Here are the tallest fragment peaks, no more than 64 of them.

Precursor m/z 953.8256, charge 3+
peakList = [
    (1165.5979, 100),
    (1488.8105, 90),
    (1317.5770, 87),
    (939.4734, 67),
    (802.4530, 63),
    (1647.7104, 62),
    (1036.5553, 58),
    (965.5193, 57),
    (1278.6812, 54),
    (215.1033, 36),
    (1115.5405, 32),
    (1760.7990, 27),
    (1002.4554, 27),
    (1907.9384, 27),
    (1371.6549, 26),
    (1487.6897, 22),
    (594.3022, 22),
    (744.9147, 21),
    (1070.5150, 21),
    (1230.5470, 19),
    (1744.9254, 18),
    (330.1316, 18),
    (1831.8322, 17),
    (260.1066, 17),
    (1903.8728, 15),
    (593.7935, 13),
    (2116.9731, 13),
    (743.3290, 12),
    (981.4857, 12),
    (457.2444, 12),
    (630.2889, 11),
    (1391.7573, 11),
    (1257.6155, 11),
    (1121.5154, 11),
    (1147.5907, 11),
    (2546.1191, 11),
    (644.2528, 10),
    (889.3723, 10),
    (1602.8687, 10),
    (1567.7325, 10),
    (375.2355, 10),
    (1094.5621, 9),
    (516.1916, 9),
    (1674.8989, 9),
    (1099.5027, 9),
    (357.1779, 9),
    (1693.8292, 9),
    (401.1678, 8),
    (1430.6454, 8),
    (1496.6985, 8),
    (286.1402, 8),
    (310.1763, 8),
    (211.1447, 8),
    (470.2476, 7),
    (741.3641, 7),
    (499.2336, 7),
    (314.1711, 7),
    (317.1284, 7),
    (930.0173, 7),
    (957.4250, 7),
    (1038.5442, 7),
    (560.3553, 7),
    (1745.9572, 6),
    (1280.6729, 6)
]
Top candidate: MQGSLEDQIIAANPLLEAYGNAK(+57.02)TVR - very likely, 90%
Modifications: carbamidomethylation on K23; Molecular formula: C123H203N35O41S; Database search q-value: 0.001; Observed mass: 2858.455 Da
Peak labels: 375.2355: y3; 560.3553: y4; 802.4530: y7; 965.5193: y8; 1036.5553: y9; 1165.5979: y10; 1278.6812: y11; 1391.7573: y12; 1488.8105: y13; 744.9147: y13^2; 1602.8687: y14; 1744.9254: y16; 260.1066: b2; 317.1284: b3; 889.3723: b8; 1002.4554: b9; 1115.5405: b10; 1257.6155: b12; 1371.6549: b13; 1147.5907: y10-H2O; 499.2336: b5-H2O; 211.1447: internal PL; 314.1711: internal LEA; 357.1779: internal DQI

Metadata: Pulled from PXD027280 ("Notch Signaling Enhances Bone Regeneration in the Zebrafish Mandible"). This one is from Danio rerio. Sample details: material: regenerating mandible tissue. Cleaved with trypsin. Mass spectrometer used: Q Exactive HF. Fragments with a clear isotope pattern were recalculated as singly charged ions.